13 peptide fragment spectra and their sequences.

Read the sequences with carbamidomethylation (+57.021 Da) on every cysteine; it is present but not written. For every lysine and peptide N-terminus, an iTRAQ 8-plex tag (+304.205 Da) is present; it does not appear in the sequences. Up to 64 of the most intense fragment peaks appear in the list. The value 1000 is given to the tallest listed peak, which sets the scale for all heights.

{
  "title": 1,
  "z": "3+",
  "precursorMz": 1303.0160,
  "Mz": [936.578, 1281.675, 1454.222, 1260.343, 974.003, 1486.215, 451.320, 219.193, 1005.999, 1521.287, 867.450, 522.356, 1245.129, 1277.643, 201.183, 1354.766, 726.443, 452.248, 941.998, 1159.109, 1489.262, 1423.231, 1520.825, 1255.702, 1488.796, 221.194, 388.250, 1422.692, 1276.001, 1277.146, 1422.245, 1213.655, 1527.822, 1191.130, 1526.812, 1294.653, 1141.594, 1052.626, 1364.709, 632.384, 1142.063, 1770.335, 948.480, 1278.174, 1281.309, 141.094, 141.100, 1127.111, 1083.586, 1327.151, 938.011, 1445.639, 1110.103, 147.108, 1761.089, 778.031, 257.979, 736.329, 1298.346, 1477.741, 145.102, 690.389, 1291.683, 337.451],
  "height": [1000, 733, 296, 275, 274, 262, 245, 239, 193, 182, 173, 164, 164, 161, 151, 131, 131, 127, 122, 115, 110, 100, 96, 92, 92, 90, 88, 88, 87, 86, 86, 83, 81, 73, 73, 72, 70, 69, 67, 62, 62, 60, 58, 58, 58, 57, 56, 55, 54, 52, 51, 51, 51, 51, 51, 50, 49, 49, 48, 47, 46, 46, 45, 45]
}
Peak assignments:
y1 +K: 451.320
y2 +A: 522.356
y4 +GF: 726.443
y6 +PL: 936.578
y9 +GFD: 1255.702
y10 +V: 1354.766
y12 +GD: 1526.812
b1 +M(+15.99): 452.248
b5: 867.450
b14^2: 948.480
b15^2 +D: 1005.999
b18^2 +GTL: 1141.594
b19^2 +V: 1191.130
b21^2 +GD: 1277.146
b25^2: 1486.215
b25-NH3^2: 1477.741
parent-CH4SO^3: 1281.675
b21^2 isotope: 1277.643
y12 isotope: 1527.822
Possible identities:
* M(+15.99)SQSLPFM(+15.99)ERPAALDGTLVGDVGFDPLGFAK (confidence 90%)
Mods: oxidation on M1 and oxidation on M8; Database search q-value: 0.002

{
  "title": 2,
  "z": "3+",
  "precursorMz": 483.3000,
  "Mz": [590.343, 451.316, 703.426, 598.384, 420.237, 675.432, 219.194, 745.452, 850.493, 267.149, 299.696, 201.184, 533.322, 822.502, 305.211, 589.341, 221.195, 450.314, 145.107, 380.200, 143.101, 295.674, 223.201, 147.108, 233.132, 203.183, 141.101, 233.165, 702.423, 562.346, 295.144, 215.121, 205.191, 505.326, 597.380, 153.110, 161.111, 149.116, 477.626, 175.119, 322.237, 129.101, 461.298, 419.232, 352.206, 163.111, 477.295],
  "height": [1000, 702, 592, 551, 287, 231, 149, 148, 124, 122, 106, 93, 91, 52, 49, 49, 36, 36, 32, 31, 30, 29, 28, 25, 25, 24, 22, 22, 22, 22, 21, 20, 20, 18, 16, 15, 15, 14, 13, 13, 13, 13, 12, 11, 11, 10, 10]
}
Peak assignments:
y1 +K: 451.316
y2 +F: 598.384
y2^2: 299.696
y3 +F: 745.452
b1 +D: 420.237
b2 +L: 533.322
b3 +G: 590.343
b4 +L: 703.426
b5 +F: 850.493
a2: 505.326
a3: 562.346
a4: 675.432
a5: 822.502
parent-H2O^3: 477.295
FF-CO internal: 267.149
FF internal: 295.144
tag ion: 305.211
parent-H2O^3 isotope: 477.626
Possible identities:
* DLGLFFK (confidence 99%)
Mods: only the fixed ones; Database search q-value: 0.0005

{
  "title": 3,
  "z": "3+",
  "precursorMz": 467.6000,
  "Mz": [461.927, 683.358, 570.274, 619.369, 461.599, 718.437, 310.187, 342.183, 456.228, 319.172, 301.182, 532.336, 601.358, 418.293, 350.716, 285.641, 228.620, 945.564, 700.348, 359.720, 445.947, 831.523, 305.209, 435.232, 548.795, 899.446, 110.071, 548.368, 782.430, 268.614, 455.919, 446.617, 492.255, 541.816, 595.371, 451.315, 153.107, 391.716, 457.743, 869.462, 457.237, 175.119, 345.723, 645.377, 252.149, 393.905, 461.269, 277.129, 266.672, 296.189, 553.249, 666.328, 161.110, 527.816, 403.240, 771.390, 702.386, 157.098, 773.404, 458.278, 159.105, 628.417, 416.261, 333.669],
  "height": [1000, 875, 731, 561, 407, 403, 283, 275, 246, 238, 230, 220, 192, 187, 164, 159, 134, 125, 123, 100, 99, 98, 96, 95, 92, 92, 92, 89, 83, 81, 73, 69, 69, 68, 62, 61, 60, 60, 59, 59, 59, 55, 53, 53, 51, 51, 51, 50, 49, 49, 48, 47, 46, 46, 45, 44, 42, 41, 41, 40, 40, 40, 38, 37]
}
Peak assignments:
y1 +R: 175.119
y3 +SG: 319.172
y4 +H: 456.228
y4^2: 228.620
y5 +N: 570.274
y5^2: 285.641
y6 +L: 683.358
y6^2: 342.183
y7 +V: 782.430
y7^2: 391.716
y8 +S: 869.462
y8^2: 435.232
y9^2 +N: 492.255
b1 +L: 418.293
b2 +N: 532.336
b3 +S: 619.369
b4 +V: 718.437
b5 +L: 831.523
b6 +N: 945.564
b7^2 +H: 541.816
y5-NH3: 553.249
y5-NH3^2: 277.129
y6-NH3: 666.328
y6-NH3^2: 333.669
b3-H2O: 601.358
parent-H2O^3: 461.599
parent-NH3^3: 461.927
immonium H: 110.071
Possible identities:
* LNSVLNHSGR (confidence 99%)
Mods: only the fixed ones; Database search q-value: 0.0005

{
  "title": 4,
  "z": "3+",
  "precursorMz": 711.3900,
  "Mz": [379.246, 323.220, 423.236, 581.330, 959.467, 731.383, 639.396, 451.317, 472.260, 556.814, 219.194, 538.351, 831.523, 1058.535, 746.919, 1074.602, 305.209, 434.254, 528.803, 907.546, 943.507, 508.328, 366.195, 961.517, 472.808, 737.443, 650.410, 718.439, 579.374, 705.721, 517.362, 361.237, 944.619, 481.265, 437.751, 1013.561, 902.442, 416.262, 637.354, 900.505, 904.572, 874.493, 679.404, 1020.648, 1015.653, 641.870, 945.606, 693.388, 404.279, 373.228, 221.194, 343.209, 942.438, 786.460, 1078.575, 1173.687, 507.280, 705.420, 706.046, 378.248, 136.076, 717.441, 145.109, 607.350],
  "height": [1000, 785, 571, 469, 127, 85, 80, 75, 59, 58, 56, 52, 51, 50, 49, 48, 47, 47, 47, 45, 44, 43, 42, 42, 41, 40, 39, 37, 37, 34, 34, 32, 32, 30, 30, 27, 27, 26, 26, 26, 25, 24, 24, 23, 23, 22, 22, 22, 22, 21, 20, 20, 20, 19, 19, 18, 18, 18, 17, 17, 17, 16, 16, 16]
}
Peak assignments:
y3 +PAR: 343.209
y7: 731.383
y7^2: 366.195
y9 +GN: 902.442
y10 +G: 959.467
y11 +V: 1058.535
b1 +V: 404.279
b5: 874.493
b6 +S: 961.517
b7 +L: 1074.602
b8 +V: 1173.687
y10-NH3: 942.438
b6-H2O: 943.507
Possible identities:
* VNNLESLVGGNPGSFPAR (confidence 90%)
Mods: only the fixed ones; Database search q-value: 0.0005

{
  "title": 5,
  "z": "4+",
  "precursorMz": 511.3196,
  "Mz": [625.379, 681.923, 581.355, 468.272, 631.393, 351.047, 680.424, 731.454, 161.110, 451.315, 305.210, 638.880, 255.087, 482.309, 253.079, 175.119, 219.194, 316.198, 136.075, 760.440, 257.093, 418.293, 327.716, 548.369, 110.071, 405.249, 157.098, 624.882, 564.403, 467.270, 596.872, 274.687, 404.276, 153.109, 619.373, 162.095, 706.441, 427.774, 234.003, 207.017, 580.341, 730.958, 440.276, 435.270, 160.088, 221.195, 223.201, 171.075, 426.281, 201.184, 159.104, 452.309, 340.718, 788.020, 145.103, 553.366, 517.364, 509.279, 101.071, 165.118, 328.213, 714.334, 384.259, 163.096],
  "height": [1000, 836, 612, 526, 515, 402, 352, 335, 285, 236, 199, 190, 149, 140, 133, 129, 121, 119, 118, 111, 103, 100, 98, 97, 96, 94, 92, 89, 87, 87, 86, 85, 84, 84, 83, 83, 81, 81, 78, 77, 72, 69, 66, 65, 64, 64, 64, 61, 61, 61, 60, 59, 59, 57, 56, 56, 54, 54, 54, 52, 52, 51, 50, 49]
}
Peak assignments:
y1 +R: 175.119
y3 +FL: 435.270
y5 +PV: 631.393
y5^2: 316.198
y6 +E: 760.440
y7^2 +K: 596.872
y8^2 +G: 625.379
y9^2 +L: 681.923
y10^2 +V: 731.454
b1 +Y: 468.272
b2 +I: 581.355
b3 +V: 680.424
b7^2: 706.441
a1: 440.276
a2: 553.366
GKE internal: 619.373
immonium Y: 136.075
tag ion: 305.210
Possible identities:
* YIVLGKEPVFLR (confidence 99%)
Mods: only the fixed ones; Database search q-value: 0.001

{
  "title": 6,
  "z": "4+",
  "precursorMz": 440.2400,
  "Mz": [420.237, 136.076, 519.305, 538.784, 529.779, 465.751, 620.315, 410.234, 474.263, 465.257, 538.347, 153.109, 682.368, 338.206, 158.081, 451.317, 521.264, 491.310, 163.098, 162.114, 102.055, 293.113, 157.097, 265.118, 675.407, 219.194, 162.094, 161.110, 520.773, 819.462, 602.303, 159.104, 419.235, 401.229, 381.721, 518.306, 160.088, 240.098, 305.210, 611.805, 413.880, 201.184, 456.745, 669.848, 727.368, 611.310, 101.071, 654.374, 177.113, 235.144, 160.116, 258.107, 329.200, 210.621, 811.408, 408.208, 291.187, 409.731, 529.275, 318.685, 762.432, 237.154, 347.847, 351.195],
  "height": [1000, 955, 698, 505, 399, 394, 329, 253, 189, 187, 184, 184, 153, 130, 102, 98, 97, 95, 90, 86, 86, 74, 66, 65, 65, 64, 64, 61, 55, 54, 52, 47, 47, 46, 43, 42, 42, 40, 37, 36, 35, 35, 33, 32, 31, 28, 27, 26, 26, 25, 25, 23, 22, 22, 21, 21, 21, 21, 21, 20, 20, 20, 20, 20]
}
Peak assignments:
y1 +K: 451.317
y2 +S: 538.347
y3 +H: 675.407
y3^2: 338.206
y4 +S: 762.432
y4^2: 381.721
y5 +G: 819.462
y5^2: 410.234
y6^2 +Q: 474.263
y7^2 +E: 538.784
y8^2 +Y: 620.315
y8^3: 413.880
y9^2 +V: 669.848
b1 +D: 420.237
b2 +V: 519.305
b3 +Y: 682.368
b4 +E: 811.408
y3-H2O^2: 329.200
y5-H2O^2: 401.229
y6-H2O^2: 465.257
y6-NH3^2: 465.751
y7-H2O^2: 529.779
y8-H2O^2: 611.310
y8-NH3^2: 611.805
a2: 491.310
a3: 654.374
EQ-H2O internal: 240.098
EQ internal: 258.107
YE-CO internal: 265.118
YE internal: 293.113
immonium Q: 101.071
immonium E: 102.055
immonium Y: 136.076
tag ion: 305.210
Possible identities:
* DVYEQGSHSK (confidence 99%)
Mods: only the fixed ones; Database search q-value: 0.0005

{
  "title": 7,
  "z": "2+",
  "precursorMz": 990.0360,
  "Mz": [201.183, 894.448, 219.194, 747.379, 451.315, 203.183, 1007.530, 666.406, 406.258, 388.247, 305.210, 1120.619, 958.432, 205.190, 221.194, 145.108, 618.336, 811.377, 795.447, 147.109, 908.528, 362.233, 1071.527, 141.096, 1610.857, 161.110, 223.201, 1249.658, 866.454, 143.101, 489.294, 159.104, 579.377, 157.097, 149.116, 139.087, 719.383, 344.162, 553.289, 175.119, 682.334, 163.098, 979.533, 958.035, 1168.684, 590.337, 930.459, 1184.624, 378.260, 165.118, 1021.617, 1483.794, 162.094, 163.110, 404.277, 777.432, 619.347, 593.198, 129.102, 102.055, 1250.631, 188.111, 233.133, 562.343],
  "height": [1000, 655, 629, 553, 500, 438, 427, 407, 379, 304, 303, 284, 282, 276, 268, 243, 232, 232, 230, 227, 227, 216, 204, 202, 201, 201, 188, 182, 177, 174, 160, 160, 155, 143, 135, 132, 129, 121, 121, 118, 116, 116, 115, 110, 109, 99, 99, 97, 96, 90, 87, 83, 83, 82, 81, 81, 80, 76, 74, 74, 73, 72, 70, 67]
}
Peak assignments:
y1 +K: 451.315
y2 +Q: 579.377
y3 +S: 666.406
y4 +E: 795.447
y5 +L: 908.528
y6 +L: 1021.617
y7 +F: 1168.684
b1 +T: 406.258
b2 +M(+15.99): 553.289
b3 +E: 682.334
b4 +E: 811.377
b5 +F: 958.432
b6 +L: 1071.527
b7 +L: 1184.624
y2-NH3: 562.343
y4-H2O: 777.432
b2-CH4SO: 489.294
b3-CH4SO: 618.336
b4-CH4SO: 747.379
b5-CH4SO: 894.448
b6-CH4SO: 1007.530
b7-CH4SO: 1120.619
b8-CH4SO: 1249.658
a1: 378.260
parent-CH4SO^2: 958.035
immonium E: 102.055
tag ion: 305.210
Possible identities:
* TM(+15.99)EEFLLESQK (confidence 99%)
Mods: oxidation on M2; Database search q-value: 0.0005

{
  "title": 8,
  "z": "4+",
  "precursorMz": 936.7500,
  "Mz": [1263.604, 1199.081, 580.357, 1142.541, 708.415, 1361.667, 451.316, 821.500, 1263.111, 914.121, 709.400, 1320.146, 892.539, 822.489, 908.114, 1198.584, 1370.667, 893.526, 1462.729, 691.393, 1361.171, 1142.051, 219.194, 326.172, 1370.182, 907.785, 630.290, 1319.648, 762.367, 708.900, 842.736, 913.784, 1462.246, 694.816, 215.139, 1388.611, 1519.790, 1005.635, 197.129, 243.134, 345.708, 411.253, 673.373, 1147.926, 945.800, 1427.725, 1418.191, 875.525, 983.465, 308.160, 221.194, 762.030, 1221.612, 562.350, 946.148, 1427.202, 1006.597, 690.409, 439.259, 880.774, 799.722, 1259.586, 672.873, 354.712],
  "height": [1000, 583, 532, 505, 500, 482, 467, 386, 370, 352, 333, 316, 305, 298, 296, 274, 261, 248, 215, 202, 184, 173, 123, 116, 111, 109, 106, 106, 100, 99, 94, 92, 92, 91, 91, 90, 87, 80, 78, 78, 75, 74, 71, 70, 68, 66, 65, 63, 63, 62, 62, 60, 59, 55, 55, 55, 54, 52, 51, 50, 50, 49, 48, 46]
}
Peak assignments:
y1 +K: 451.316
y2 +E: 580.357
y3 +Q: 708.415
y3^2: 354.712
y4 +I: 821.500
y4^2: 411.253
y5 +A: 892.539
y6 +L: 1005.635
b6: 983.465
b8 +FE: 1259.586
b17^2: 1142.051
b18^2 +L: 1198.584
b19^2 +E: 1263.111
b20^2 +I: 1319.648
b21^2 +T: 1370.182
b23^2 +LA: 1462.246
y2-H2O: 562.350
y3-H2O: 690.409
y3-NH3: 691.393
y3-H2O^2: 345.708
y5-NH3: 875.525
y12-H2O^2: 822.489
b21-H2O^2: 1361.171
b21-NH3^2: 1361.667
b22-NH3^2: 1418.191
IT-H2O internal: 197.129
IT internal: 215.139
LE internal: 243.134
b18^2 isotope: 1199.081
b19^2 isotope: 1263.604
b20^2 isotope: 1320.146
Possible identities:
* TM(+15.99)VESDFEQIGQFLHEALEITLAIQEK (confidence 90%)
Mods: oxidation on M2; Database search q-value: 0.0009

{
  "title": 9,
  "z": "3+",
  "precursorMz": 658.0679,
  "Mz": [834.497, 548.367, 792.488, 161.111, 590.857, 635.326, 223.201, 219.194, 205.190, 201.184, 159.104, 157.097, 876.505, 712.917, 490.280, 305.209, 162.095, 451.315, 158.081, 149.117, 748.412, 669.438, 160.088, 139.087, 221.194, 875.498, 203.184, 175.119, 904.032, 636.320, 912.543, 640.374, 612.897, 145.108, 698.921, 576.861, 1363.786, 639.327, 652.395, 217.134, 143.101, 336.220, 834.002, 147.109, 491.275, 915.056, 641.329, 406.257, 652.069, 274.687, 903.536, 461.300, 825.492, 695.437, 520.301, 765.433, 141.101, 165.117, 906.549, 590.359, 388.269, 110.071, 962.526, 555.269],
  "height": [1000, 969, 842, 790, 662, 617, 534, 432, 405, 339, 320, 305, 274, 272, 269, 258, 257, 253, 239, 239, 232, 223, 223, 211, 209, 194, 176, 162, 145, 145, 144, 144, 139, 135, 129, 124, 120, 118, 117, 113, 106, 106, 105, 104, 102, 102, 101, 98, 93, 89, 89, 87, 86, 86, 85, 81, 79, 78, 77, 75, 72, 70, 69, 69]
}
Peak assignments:
y1 +K: 451.315
y2 +P: 548.367
y2^2: 274.687
y3 +F: 695.437
y4 +P: 792.488
y5^2 +K: 612.897
y6^2 +I: 669.438
b1 +T: 406.257
b2 +N: 520.301
b3 +D: 635.326
b4 +I: 748.412
b5^2 +K: 590.857
b7^2 +PF: 712.917
parent-H2O^3: 652.069
parent-NH3^3: 652.395
tag ion: 305.209
Possible identities:
* TNDIKPFPK (confidence 99%)
Mods: only the fixed ones; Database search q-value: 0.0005

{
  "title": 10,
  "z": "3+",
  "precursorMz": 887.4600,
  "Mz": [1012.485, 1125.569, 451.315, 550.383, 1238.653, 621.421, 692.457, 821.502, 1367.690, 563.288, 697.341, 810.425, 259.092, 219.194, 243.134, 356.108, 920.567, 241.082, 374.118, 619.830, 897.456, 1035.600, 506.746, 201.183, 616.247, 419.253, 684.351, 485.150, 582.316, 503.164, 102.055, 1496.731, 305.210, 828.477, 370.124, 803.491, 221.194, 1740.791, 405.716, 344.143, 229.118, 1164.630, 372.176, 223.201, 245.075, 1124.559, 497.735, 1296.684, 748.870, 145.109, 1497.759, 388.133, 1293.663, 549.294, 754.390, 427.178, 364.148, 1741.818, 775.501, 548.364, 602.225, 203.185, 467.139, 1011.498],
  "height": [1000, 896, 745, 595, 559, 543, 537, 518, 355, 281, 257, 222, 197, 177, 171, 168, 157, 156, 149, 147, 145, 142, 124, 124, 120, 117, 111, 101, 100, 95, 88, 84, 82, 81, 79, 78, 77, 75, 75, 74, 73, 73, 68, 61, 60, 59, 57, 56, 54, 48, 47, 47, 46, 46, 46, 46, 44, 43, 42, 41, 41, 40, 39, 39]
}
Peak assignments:
y1 +K: 451.315
y2 +V: 550.383
y3 +A: 621.421
y4 +A: 692.457
y5 +E: 821.502
y6 +V: 920.567
y7 +D: 1035.600
y8 +E: 1164.630
b1 +N: 419.253
b2 +Y: 582.316
b3 +D: 697.341
b4 +L: 810.425
b5 +S: 897.456
b6 +D: 1012.485
b7 +I: 1125.569
b8 +L: 1238.653
b9 +E: 1367.690
b10 +E: 1496.731
b12 +ED: 1740.791
y5-H2O: 803.491
DL internal: 229.118
EE-H2O internal: 241.082
LE internal: 243.134
ED internal: 245.075
EE internal: 259.092
EDV internal: 344.143
EED-H2O internal: 356.108
EEE-H2O internal: 370.124
LEE internal: 372.176
EED internal: 374.118
EEE internal: 388.133
immonium E: 102.055
tag ion: 305.210
Possible identities:
* NYDLSDILEEEDVEAAVK (confidence 99%)
Mods: only the fixed ones; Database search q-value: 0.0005

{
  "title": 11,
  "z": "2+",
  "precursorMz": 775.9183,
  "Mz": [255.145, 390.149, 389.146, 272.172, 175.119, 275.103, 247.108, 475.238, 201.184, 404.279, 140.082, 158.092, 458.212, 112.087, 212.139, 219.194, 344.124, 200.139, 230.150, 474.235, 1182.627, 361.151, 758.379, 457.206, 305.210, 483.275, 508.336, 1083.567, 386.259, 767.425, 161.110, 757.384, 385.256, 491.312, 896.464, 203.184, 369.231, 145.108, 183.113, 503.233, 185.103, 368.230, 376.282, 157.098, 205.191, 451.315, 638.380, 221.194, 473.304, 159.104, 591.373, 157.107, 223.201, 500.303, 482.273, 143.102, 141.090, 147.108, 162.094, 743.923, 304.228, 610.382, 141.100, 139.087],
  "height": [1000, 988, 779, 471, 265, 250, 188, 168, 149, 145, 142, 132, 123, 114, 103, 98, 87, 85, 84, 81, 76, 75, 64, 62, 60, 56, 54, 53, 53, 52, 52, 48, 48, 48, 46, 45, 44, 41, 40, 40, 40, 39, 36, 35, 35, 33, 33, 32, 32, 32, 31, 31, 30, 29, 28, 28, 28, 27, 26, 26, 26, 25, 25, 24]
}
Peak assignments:
y1 +K: 451.315
y2 +G: 508.336
b1 +V: 404.279
b2 +S: 491.312
b3 +F: 638.380
b4 +E: 767.425
b5 +E: 896.464
y3-CH4SO: 591.373
b2-H2O: 473.304
a1: 376.282
a3: 610.382
parent-CH4SO^2: 743.923
tag ion: 305.210
Possible identities:
* VSFEEM(+15.99)GK (confidence 90%)
Mods: oxidation on M6; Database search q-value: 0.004

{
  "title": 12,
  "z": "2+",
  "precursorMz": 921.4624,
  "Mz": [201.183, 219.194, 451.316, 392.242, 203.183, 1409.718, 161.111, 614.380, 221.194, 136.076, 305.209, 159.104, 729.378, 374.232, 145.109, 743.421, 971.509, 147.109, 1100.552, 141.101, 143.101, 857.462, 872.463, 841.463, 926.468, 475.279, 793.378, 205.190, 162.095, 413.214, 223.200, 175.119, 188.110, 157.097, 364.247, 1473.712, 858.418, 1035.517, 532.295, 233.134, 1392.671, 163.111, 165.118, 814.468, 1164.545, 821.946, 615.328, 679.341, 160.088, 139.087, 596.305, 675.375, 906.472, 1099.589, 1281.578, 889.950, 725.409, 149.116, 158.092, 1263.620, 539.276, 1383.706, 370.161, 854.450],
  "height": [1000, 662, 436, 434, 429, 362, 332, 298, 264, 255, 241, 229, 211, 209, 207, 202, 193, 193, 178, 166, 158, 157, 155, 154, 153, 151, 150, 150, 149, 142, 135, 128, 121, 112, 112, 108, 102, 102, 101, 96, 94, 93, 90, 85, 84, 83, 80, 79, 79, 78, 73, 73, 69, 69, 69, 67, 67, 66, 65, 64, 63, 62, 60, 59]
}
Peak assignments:
y1 +K: 451.316
y2 +Y: 614.380
y3 +E: 743.421
y4 +E: 872.463
y6 +NL: 1099.589
b1 +S: 392.242
b2 +M(+15.99): 539.276
b3 +G: 596.305
y3-H2O: 725.409
y4-H2O: 854.450
b2-CH4SO: 475.279
b5-CH4SO: 793.378
b8-CH4SO: 1164.545
a1: 364.247
immonium Y: 136.076
tag ion: 305.209
Possible identities:
* SM(+15.99)GM(+15.99)NLEEYK (confidence 99%)
Mods: oxidation on M2 and oxidation on M4; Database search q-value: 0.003

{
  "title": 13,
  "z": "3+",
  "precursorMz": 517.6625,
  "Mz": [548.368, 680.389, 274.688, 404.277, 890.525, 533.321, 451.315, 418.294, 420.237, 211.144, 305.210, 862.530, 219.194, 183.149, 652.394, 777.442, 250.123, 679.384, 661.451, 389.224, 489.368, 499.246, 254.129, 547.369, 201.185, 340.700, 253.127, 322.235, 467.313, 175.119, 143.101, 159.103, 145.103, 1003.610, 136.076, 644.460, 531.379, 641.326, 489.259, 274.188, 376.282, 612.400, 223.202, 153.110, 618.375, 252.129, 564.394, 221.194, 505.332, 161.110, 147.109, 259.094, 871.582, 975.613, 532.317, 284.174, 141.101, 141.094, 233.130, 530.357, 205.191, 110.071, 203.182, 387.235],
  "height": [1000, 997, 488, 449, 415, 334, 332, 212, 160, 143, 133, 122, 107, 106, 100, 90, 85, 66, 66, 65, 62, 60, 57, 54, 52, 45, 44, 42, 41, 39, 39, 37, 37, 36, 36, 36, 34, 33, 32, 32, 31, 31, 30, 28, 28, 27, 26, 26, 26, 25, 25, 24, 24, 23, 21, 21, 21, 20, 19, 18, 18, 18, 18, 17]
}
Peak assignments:
y1 +K: 451.315
y2 +P: 548.368
y2^2: 274.688
y3 +L: 661.451
y5 +PL: 871.582
b1 +D: 420.237
b2 +L: 533.321
b3 +F: 680.389
b4 +P: 777.442
b5 +L: 890.525
b6 +L: 1003.610
y2-H2O: 530.357
a3: 652.394
a5: 862.530
a6: 975.613
PL-CO internal: 183.149
PL internal: 211.144
tag ion: 305.210
Possible identities:
* DLFPLLPK (confidence 99%)
Mods: only the fixed ones; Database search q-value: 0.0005

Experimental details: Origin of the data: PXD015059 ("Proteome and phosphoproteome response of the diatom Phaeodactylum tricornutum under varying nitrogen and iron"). Organism(s): Phaeodactylum tricornutum. Peptides were generated by digestion with trypsin. Note that the instrument was LTQ Orbitrap Velos.